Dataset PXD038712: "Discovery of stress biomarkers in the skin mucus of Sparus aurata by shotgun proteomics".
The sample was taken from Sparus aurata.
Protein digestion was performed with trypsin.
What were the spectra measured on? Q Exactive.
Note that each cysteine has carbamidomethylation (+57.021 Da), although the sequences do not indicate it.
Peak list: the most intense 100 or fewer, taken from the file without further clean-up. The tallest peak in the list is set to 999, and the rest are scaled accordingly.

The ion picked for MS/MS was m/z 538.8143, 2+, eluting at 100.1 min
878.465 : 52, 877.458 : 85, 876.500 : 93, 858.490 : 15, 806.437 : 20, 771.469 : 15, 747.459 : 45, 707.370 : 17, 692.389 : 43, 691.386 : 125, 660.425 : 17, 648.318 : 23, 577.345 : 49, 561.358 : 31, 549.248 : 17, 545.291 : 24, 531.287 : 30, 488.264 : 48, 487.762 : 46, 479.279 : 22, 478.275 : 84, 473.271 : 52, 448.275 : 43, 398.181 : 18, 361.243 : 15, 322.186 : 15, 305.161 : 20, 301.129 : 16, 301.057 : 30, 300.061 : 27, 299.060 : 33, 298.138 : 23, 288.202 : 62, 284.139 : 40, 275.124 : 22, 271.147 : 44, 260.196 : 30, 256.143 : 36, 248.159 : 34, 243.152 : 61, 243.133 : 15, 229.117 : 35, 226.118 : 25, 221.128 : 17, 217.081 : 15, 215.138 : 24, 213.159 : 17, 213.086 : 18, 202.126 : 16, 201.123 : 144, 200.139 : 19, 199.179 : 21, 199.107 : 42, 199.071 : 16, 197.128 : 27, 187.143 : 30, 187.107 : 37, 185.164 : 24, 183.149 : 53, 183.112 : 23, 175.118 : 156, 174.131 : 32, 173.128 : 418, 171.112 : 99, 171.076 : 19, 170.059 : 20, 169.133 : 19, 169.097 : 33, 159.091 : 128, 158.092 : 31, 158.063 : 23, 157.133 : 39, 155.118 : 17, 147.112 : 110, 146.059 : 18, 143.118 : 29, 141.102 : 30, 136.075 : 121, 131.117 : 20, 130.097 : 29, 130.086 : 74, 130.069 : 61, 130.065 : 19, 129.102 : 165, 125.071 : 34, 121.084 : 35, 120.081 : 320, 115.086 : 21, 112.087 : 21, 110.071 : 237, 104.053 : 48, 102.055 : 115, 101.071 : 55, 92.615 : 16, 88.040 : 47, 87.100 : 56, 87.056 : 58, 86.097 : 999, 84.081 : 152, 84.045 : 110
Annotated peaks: y1 = 147.11 | y2 = 260.20 | y3 = 361.24 | y4 = 448.28 | y5 = 561.36 | y6 = 660.43 | y7 = 747.46 | y8 = 876.50 | b2 = 201.12 | y1-H2O = 129.10 | y1-NH3 = 130.09 | y8-H2O = 858.49 | b2-H2O = 183.11 | a2 = 173.13 | immonium E-H2O = 84.05 | immonium K-NH3 = 84.08 | immonium L/I = 86.10 | immonium E = 102.06 | immonium L/I iso1 = 87.10 | a2 iso1 = 174.13 | b2 iso1 = 202.13
Assignment: SIESVISTLK
Est. probability: 99%
Modified residues: none
Calculated mass: 1075.6125 Da
Bonds covered: 8 of 9
Source protein: Dystonin (DST, A0A671WQE1)
Residues: 1384-1393
Taxon: Sparus aurata
Measured neutral mass: 1075.614 Da